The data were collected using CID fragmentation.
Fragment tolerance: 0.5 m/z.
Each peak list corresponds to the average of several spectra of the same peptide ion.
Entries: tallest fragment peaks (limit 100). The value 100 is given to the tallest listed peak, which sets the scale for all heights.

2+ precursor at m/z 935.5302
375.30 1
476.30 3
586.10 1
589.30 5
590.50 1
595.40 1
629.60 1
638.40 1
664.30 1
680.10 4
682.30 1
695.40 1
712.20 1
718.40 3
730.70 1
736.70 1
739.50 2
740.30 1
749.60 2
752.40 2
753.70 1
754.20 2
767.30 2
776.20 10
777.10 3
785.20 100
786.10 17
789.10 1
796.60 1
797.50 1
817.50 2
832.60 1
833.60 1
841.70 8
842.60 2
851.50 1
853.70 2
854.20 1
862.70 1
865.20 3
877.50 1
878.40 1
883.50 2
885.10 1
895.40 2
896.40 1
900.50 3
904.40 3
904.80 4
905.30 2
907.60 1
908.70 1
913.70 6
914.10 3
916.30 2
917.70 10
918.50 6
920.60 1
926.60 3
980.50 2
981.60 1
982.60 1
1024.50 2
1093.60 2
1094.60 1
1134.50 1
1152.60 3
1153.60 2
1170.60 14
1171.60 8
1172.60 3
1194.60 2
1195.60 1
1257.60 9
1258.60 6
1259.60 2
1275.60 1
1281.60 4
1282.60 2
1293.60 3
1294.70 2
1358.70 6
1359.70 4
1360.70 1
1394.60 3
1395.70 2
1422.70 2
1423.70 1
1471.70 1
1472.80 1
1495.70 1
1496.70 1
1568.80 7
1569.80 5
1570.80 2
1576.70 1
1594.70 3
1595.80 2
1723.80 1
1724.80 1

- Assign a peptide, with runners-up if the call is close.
    TSIPLTSPQKVELTVEK | 0.99

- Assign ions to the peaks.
  y4 (476.30), y5 (589.30), y6 (718.40), y14-H2O++ (776.20), y14++ (785.20), parent-H2O++ (926.60), y10 (1170.60), y10 iso1 (1171.60), y11 (1257.60), y11 iso1 (1258.60), b12 (1281.60), b12 iso1 (1282.60), y12 (1358.70), y12 iso1 (1359.70), b13 (1394.60), b13 iso1 (1395.70), y14 (1568.80), y14 iso1 (1569.80), b15 (1594.70), b15 iso1 (1595.80)

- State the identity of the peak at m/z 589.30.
  m/z 589.30 is assigned as y5, that is, the last 5 residues (LTVEK), charge 1+.